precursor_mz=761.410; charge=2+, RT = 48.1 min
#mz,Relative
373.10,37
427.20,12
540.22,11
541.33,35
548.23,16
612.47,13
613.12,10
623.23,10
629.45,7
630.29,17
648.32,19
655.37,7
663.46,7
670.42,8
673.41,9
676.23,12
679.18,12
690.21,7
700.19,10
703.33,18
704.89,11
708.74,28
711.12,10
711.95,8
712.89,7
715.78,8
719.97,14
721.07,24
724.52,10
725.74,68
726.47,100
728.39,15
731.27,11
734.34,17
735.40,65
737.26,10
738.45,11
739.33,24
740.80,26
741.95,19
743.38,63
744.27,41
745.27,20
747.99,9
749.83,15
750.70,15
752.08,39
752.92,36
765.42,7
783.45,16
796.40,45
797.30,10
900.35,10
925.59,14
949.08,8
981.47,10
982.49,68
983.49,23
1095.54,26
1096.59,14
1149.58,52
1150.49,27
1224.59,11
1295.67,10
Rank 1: LLAELGEGPTPAPEK
Certainty: very high
PTMs: none; Chemical formula: C68H112N16O23; Calculated monoisotopic mass: 1520.8086 Da; Explained intensity: 46%; Neutral mass: 1520.805 Da; Order not shown by the fragments: G6-E7, P9-T10, P11-A12, P13-K15
What each peak is:
m/z 373.10: y(3)+
m/z 427.20: b(4)+
m/z 540.22: b(5)+
m/z 541.33: y(5)+
m/z 548.23: y(11)++
m/z 648.32: y(13)++
m/z 704.89: y(14)++
m/z 726.47: b(7)+
m/z 739.33: y(7)+
m/z 752.08: precursor-H2O++
m/z 765.42: b(8)-H2O+
m/z 783.45: b(8)+
m/z 796.40: y(8)+
m/z 797.30: y(8)+ iso1
m/z 981.47: b(10)+
m/z 982.49: y(10)+
m/z 983.49: y(10)+ iso1
m/z 1095.54: y(11)+
m/z 1096.59: y(11)+ iso1
m/z 1149.58: b(12)+
m/z 1150.49: b(12)+ iso1
m/z 1224.59: y(12)+
m/z 1295.67: y(13)+

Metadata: Proteolysis: trypsin. Precursor fragmentation: CID. Fragment tolerance: 0.5 m/z.